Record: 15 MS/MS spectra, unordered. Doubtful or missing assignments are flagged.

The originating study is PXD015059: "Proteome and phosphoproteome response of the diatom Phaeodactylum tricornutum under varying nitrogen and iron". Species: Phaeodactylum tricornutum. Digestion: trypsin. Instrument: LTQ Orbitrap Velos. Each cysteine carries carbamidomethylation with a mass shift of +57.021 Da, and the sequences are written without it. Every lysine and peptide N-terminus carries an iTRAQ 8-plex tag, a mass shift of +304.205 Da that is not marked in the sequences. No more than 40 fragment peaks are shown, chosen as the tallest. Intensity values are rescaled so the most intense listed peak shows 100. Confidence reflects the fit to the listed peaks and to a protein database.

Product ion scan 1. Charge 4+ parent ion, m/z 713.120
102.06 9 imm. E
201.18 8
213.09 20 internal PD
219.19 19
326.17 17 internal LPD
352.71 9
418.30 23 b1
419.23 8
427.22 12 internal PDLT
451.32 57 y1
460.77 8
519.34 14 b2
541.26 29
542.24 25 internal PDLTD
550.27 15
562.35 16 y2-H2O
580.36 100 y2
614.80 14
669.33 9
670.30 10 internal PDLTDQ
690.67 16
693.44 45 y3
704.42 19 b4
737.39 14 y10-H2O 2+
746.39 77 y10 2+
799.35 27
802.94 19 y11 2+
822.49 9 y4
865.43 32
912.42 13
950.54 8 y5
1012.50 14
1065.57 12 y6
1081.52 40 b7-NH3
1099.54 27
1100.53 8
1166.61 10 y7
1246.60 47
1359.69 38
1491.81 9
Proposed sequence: LTQGCFSFLPDLTDQQ[Deamidated]IEK - about even; else LTQ[Deamidated]GCFSFLPDLTDQQIEK - less likely; else LTQGCFSFLPDLTDQ[Deamidated]QIEK - less likely
These differ only in where the modification sits.

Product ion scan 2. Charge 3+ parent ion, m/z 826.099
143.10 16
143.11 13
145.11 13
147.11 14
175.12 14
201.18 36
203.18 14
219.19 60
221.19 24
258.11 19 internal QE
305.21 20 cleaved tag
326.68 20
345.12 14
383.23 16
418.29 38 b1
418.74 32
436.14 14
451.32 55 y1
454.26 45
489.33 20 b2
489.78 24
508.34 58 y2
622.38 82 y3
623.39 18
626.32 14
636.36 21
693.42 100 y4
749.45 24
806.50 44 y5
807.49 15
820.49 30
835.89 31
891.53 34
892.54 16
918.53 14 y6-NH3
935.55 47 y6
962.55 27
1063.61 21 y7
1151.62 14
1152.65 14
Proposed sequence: LAM[Dioxidation]LAAAGCM[Oxidation]AQELANGK - highly likely
Mods: dioxidation on M3 and oxidation on M10 | Calculated monoisotopic mass: 2475.2745 Da

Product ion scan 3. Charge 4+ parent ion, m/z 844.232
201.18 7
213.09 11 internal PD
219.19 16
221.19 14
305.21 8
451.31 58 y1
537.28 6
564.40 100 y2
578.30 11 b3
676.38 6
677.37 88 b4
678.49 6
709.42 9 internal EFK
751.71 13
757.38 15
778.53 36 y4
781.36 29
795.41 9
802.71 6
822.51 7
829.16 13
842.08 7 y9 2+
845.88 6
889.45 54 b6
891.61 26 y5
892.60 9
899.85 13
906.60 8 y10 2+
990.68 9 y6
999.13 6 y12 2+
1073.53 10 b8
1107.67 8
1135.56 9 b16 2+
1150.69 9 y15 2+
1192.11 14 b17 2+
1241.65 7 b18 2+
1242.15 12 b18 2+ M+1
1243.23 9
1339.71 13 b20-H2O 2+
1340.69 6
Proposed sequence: DGTVPDPSSTDNAEFKIVLTIIK as its M+1 isotope - almost certain
Mods: only the fixed ones | Calculated monoisotopic mass: 3371.8956 Da

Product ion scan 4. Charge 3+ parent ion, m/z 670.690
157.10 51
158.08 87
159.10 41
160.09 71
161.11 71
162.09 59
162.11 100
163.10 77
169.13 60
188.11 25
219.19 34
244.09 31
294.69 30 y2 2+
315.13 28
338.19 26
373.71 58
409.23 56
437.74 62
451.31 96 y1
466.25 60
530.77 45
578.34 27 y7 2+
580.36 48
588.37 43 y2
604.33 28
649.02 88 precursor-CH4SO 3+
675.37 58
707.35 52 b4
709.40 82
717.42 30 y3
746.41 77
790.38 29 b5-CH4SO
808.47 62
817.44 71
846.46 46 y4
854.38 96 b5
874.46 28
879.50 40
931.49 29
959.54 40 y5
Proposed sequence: DTEGM[Oxidation]PVIEEHK as its M+1 isotope - almost certain
Mods: oxidation on M5 | Calculated monoisotopic mass: 2008.0397 Da

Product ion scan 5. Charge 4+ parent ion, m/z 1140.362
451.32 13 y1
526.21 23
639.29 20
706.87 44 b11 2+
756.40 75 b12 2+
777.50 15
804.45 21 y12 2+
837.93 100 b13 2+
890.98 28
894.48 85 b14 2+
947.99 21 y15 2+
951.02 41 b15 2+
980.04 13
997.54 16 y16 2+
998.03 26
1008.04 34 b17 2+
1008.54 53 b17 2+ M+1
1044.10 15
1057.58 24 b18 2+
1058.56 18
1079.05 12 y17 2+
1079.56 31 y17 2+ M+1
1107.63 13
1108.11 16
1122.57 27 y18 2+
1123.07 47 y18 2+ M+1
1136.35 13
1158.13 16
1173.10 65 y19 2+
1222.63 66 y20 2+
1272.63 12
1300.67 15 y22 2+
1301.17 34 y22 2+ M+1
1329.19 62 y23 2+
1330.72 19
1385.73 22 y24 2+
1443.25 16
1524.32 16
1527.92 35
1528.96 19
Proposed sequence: LVHPDTGATSEVYLLGGVVTSYVDGDGTEFIAVRPDAK as its M+1 isotope - highly likely
Mods: only the fixed ones | Calculated monoisotopic mass: 4556.3900 Da

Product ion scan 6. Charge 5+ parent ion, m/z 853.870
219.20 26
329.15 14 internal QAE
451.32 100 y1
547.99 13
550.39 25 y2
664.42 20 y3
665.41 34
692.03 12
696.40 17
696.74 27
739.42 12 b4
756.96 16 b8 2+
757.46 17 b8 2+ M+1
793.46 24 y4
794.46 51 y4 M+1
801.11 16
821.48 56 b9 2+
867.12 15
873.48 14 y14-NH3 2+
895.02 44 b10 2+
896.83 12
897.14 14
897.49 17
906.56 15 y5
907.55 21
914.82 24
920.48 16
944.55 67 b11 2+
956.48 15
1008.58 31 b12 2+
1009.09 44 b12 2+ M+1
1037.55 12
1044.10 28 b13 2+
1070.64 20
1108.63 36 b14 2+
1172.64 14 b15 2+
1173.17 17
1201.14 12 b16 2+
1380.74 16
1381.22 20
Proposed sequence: YTGLLDKLEFVQAEQGTDAAVATEAQLENVK as its M+1 isotope - highly likely; else YTGLLDKLEFVQAEQGTDAAVATEAQLEN[Deamidated]VK - less likely
Either deamidation, or the instrument picked a heavier isotope.
Mods: only the fixed ones | Calculated monoisotopic mass: 4263.3043 Da

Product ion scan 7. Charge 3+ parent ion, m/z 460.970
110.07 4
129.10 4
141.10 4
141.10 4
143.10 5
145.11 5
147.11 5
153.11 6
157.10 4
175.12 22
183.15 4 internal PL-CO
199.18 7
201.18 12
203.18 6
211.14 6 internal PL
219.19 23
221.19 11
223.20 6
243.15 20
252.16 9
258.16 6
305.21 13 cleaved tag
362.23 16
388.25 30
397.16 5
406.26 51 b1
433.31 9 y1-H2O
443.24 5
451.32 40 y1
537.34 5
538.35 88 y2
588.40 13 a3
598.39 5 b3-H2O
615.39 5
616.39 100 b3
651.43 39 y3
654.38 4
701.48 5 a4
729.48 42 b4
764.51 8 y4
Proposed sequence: TPLIISK as its M+1 isotope - almost certain
Mods: only the fixed ones | Calculated monoisotopic mass: 1378.9009 Da

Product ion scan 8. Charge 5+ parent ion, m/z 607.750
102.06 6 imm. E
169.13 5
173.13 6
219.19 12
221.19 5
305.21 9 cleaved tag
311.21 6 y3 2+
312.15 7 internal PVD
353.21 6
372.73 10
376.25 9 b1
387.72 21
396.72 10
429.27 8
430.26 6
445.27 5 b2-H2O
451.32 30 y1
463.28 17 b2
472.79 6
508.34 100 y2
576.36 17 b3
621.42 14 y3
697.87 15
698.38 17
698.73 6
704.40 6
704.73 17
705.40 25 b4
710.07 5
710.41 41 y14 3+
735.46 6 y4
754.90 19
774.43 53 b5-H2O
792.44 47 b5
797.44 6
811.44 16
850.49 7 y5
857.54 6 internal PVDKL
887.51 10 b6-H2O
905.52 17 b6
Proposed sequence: ASLESIPVDKLSSTFDNLGK as its M+1 isotope - almost certain
Mods: only the fixed ones | Calculated monoisotopic mass: 3032.7162 Da

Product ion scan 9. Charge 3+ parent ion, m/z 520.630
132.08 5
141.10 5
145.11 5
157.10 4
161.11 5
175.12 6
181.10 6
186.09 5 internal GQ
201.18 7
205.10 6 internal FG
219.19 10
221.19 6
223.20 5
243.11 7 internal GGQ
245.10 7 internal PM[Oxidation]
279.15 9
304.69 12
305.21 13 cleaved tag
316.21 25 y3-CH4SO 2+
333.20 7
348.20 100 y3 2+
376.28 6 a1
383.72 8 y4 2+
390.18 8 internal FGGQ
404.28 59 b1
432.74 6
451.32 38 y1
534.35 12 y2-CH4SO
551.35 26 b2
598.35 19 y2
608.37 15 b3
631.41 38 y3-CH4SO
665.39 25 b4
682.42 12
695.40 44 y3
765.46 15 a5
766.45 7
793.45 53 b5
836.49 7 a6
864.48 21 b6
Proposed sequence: VFGGQAPM[Oxidation]K as its M+1 isotope - almost certain
Mods: oxidation on M8 | Calculated monoisotopic mass: 1557.8799 Da

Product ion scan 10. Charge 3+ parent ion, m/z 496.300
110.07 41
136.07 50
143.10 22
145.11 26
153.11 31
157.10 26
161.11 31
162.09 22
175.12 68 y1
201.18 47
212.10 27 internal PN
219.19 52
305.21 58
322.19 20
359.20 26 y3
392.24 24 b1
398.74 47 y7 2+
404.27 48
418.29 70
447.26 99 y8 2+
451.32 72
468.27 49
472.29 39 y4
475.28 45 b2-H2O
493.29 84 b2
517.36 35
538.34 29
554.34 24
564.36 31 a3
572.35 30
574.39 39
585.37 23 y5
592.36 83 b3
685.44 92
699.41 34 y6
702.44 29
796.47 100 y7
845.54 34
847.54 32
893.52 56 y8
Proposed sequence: STVPPNILSPR as its M+2 isotope - almost certain
Mods: only the fixed ones | Calculated monoisotopic mass: 1483.8665 Da

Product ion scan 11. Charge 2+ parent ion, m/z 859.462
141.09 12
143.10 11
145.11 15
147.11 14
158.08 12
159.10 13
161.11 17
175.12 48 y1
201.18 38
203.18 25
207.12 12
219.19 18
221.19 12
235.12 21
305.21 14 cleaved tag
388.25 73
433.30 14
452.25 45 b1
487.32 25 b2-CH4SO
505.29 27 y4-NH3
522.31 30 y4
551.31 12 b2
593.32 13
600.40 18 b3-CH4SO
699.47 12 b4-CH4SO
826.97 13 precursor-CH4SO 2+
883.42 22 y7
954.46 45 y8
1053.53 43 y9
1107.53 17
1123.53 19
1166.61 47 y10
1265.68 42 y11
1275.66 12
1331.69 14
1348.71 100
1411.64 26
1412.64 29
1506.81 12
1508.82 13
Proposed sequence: M[Oxidation]VLVASNCPHLR as its M+1 isotope - almost certain
Mods: oxidation on M1 | Calculated monoisotopic mass: 1715.9118 Da

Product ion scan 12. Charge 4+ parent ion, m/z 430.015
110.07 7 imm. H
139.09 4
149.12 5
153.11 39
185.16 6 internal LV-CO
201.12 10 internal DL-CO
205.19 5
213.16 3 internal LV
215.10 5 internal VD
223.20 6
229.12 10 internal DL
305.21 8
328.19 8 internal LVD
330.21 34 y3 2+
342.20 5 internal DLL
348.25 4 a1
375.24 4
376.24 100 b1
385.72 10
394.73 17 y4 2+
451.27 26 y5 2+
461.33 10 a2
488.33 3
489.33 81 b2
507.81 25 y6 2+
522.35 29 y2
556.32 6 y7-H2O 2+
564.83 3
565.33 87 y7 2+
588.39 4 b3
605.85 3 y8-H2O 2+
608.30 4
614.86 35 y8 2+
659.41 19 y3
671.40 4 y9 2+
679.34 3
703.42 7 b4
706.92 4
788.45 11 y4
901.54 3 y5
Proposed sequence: ALVDLLQ[Deamidated]HAK - almost certain
Mods: deamidation on Q7 | Calculated monoisotopic mass: 1716.0395 Da

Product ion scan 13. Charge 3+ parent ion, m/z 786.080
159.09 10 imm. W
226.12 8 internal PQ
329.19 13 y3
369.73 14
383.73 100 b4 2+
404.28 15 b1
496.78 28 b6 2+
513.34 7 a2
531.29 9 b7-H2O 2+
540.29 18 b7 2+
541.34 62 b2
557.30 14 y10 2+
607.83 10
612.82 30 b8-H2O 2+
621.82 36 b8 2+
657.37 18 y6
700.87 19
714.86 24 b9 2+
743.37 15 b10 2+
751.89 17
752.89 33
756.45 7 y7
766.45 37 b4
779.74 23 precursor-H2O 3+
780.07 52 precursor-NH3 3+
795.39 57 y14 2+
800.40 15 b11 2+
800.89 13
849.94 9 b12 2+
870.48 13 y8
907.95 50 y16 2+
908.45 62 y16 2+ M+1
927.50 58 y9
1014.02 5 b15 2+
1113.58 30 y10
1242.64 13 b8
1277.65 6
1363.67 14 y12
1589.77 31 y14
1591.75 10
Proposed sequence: VHPQPESYWGNVNTIGPR as its M+1 isotope - almost certain
Mods: only the fixed ones | Calculated monoisotopic mass: 2354.2074 Da

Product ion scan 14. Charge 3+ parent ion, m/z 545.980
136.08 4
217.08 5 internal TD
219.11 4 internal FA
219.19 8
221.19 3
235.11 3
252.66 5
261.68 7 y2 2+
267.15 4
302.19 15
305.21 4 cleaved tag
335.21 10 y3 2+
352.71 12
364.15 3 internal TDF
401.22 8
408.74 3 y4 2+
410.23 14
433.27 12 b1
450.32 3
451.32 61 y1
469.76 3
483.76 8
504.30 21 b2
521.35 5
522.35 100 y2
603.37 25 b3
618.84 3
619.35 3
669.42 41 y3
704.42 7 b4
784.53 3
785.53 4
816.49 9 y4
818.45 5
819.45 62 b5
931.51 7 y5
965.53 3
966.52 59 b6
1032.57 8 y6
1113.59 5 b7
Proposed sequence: QAVTDFFAK as its M+1 isotope - almost certain
Mods: only the fixed ones | Calculated monoisotopic mass: 1633.9289 Da

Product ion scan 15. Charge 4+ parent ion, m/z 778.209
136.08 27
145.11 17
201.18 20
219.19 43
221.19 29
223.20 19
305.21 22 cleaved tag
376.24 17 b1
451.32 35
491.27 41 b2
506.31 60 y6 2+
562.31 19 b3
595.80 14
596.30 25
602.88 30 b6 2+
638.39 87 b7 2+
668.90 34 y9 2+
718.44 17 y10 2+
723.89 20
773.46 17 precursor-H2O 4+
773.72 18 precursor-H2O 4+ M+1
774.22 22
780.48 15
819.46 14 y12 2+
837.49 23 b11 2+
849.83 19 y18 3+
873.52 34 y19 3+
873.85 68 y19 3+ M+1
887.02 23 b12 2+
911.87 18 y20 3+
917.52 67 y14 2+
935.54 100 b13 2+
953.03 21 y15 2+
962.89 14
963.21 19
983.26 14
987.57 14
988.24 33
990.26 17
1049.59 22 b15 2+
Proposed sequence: ADAPIKAPVSDVPIDLFSGKR as its M+1 isotope - almost certain
Mods: only the fixed ones | Calculated monoisotopic mass: 3107.8111 Da